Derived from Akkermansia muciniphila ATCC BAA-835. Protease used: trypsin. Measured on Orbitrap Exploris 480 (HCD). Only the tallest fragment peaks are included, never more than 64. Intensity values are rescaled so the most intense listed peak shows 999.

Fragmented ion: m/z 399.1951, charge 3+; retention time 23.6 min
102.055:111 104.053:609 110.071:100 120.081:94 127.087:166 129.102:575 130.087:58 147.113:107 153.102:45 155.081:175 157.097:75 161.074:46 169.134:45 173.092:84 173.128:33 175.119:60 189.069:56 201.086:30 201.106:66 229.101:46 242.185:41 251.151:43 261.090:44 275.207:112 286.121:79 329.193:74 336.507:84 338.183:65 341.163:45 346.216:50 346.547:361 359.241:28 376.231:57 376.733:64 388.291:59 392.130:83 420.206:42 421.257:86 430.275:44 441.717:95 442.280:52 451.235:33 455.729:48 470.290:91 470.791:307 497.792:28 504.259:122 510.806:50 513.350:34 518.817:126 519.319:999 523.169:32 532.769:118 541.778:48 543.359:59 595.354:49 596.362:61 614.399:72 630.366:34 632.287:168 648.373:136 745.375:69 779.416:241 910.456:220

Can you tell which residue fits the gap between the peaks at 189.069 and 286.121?
A difference of 97.052 is observed; it matches proline (P), residue mass 97.053.

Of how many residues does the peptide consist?
The peptide has 10 residues.

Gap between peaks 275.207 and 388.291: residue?
The difference is 113.084, which corresponds to leucine or isoleucine (L/I), residue mass 113.084.

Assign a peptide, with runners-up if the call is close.
MGPMMEMIKK (near certain, 99%)

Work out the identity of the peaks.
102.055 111 E immonium
104.053 609 M immonium
110.071 100 n/a
120.081 94 n/a
127.087 166 n/a
129.102 575 y_1-H2O
130.087 58 y_1-NH3
147.113 107 y_1
153.102 45 n/a
155.081 175 n/a
157.097 75 n/a
161.074 46 a_2
169.134 45 n/a
173.092 84 n/a
173.128 33 n/a
175.119 60 n/a
189.069 56 b_2
201.086 30 n/a
201.106 66 n/a
229.101 46 n/a
242.185 41 n/a
251.151 43 n/a
261.090 44 n/a
275.207 112 y_2
286.121 79 b_3
329.193 74 n/a
336.507 84 y_8³⁺
338.183 65 n/a
341.163 45 n/a
346.216 50 n/a
346.547 361 n/a
359.241 28 n/a
376.231 57 n/a
376.733 64 n/a
388.291 59 y_3
392.130 83 int(MME)
420.206 42 n/a
421.257 86 n/a
430.275 44 n/a
441.717 95 n/a
442.280 52 n/a
451.235 33 n/a
455.729 48 y_7²⁺
470.290 91 n/a
470.791 307 n/a
497.792 28 n/a
504.259 122 y_8²⁺
510.806 50 n/a
513.350 34 n/a
518.817 126 n/a
519.319 999 n/a
523.169 32 int(MMEM)
532.769 118 y_9²⁺
541.778 48 n/a
543.359 59 n/a
595.354 49 n/a
596.362 61 n/a
614.399 72 n/a
630.366 34 y_5-H2O
632.287 168 n/a
648.373 136 y_5
745.375 69 n/a
779.416 241 y_6
910.456 220 y_7
Probably co-isolated: AELEHALALAR, charge 3, m/z 398.56; its peaks: 175.119 = y_1 | 201.086 = b_2 | 359.241 = y_3 | 430.275 = y_4 | 543.359 = y_5 | 614.399 = y_6